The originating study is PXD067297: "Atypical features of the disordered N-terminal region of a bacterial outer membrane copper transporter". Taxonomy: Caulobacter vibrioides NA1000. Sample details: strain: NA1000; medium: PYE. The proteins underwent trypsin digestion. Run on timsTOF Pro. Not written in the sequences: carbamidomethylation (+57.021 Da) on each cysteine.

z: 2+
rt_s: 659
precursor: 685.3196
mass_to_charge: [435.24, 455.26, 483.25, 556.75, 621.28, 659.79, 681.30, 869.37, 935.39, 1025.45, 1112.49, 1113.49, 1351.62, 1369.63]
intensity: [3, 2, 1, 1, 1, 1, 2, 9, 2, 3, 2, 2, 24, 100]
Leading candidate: EKSGVGMMDCKK - high, 90%
Mods: only the fixed ones
Elemental formula: C54H96N16O19S3
Calculated monoisotopic mass: 1368.6200 Da
Neutral mass: 1368.625 Da
Order taken from the database: E1-K2, G4-V5, G6-M7, M8-D9, C10-K12
Peak labels: precursor = 1369.63, y7 = 869.37, y3 = 435.24, y9 = 1025.45, y5 = 681.30, y10 isotope = 1113.49, y10 = 1112.49, b9 = 935.39, b5-H2O = 483.25, y10++ = 556.75